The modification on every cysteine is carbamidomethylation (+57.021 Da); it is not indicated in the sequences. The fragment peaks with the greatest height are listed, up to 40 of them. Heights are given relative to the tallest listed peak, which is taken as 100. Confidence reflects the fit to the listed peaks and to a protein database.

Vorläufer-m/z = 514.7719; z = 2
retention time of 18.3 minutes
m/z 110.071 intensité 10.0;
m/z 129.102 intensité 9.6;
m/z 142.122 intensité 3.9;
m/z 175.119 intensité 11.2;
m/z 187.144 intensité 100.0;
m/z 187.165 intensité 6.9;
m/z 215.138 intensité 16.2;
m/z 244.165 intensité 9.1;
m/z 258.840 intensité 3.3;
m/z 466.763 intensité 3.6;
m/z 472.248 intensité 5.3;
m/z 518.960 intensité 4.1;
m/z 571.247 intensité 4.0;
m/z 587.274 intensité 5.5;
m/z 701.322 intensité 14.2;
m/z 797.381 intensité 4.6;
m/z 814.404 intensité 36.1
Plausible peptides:
  TILNDNNPK [confident, 99%]
Mods: none
Elemental formula: C43H73N13O16
Calculated monoisotopic mass: 1027.5298 Da
Error: -0.6 ppm
Share of listed intensity explained: 81%
Cleavages seen: 5 of 8
Residues the ladder does not order: T1-I2, P8-K9
Fragment matches: 244.17 y2 | 472.25 y4 | 587.27 y5 | 701.32 y6 | 814.40 y7 | 215.14 b2 | 129.10 y1-H2O | 797.38 y7-NH3 | 187.14 a2

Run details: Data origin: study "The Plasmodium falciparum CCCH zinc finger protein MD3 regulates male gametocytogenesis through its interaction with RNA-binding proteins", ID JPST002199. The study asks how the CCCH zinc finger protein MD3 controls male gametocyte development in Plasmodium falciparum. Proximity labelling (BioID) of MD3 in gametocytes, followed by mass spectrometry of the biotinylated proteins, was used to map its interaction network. Sample details: organism: Plasmodium falciparum. The digestion used trypsin. The peptide ions were fragmented by HCD.